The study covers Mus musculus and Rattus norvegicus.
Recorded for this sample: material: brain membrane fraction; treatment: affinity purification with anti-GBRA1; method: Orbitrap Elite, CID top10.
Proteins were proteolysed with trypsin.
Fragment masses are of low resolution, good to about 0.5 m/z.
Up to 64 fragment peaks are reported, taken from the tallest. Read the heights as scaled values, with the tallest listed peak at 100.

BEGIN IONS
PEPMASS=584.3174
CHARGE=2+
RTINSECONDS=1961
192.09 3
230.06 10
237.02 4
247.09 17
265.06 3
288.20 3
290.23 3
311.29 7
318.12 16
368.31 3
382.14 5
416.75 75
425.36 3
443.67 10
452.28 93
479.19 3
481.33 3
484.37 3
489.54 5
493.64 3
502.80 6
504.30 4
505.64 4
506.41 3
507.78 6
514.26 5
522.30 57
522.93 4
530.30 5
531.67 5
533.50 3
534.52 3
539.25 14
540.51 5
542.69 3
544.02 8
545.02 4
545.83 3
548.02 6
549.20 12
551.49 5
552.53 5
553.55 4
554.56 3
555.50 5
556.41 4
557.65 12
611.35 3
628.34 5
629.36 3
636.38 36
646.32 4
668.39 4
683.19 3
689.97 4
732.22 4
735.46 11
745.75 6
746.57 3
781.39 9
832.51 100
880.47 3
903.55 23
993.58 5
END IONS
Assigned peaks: 247.09 -> b2-H2O+, 265.06 -> b2+, 288.20 -> y2+, 318.12 -> b3-H2O+, 416.75 -> y7++, 425.36 -> y3+, 452.28 -> y8++, 502.80 -> y9++, 514.26 -> b5-H2O+, 522.30 -> y4+, 628.34 -> b6-H2O+, 636.38 -> y5+, 646.32 -> b6+, 735.46 -> y6+, 832.51 -> y7+, 880.47 -> b8+, 903.55 -> y8+, 993.58 -> b9+
Candidate: YTAPVNPHLR
Conf.: 99%
PTMs: none | Molecular formula: C53H82N16O14 | Precursor mass error: +0.5 ppm | Intensity explained: 67% | Cleavages seen: 9 of 9 | Order not fixed by the main ion series: none